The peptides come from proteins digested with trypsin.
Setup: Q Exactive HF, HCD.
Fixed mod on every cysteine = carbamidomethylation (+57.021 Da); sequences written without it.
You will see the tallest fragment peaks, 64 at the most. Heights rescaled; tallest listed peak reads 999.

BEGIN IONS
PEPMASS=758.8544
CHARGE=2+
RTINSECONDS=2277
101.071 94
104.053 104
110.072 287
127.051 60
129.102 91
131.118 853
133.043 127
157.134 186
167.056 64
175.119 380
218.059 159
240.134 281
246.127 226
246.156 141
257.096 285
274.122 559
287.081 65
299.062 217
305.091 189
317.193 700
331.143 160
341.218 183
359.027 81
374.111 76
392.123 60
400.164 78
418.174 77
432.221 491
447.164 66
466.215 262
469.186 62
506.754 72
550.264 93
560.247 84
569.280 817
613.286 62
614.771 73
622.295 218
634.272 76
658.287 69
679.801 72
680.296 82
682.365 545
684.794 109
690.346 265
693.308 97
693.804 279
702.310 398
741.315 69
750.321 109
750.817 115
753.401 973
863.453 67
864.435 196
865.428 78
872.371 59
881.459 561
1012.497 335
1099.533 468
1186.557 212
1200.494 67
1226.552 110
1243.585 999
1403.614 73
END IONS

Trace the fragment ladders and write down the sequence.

The neutral mass is 1515.694 Da for the 2+ precursor at m/z 758.8544.

y ions: C-terminus first, starting mass water plus a proton (19.018):
y1 175.119: +156.101 = R
y2 246.156: +71.037 = A
y3 317.193: +71.037 = A
y4 432.221: +115.028 = D
y5 569.280: +137.059 = H
y6 682.365: +113.085 = L/I
y7 753.401: +71.036 = A
y8 881.459: +128.058 = Q
y9 1012.497: +131.038 = M
y10 1099.533: +87.036 = S
y11 1186.557: +87.024 = S
y12 1243.585: +57.028 = G
y13 1403.614: +160.029 = C(+57.02)
What is left from the last y ion to MH+: 113.09 = L/I

Here is the b series, read from the N-terminus and starting from a proton (1.007):
b2 274.122: +273.115 = a gap that could be C(+57.02) + L/I, or S + W
b3 331.143: +57.021 = G
b4 418.174: +87.031 = S

The match is the peptide LCGSSMQALHDAAR. Its calculated mass is 1515.692 Da. The steps do not tell L from I, so the letters chosen there are not shown by the ladders.

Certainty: very strong
Peaks accounted for: 175.119 is y1; 246.156 is y2; 317.193 is y3; 432.221 is y4; 569.280 is y5; 682.365 is y6; 753.401 is y7; 881.459 is y8; 1012.497 is y9; 506.754 is y9(2+); 1099.533 is y10; 550.264 is y10(2+); 1186.557 is y11; 1243.585 is y12; 622.295 is y12(2+); 1403.614 is y13; 702.310 is y13(2+); 274.122 is b2; 331.143 is b3; 418.174 is b4; 863.453 is y8-H2O; 864.435 is y8-NH3; 1226.552 is y12-NH3; 613.286 is y12-H2O(2+); 693.308 is y13-H2O(2+); 693.804 is y13-NH3(2+); 400.164 is b4-H2O; 246.127 is a2; 218.059 is int. CG; 287.081 is int. CGS-H2O; 305.091 is int. CGS; 392.123 is int. CGSS; 101.071 is imm(Q); 104.053 is imm(M); 110.072 is imm(H); 133.043 is imm(C(cam))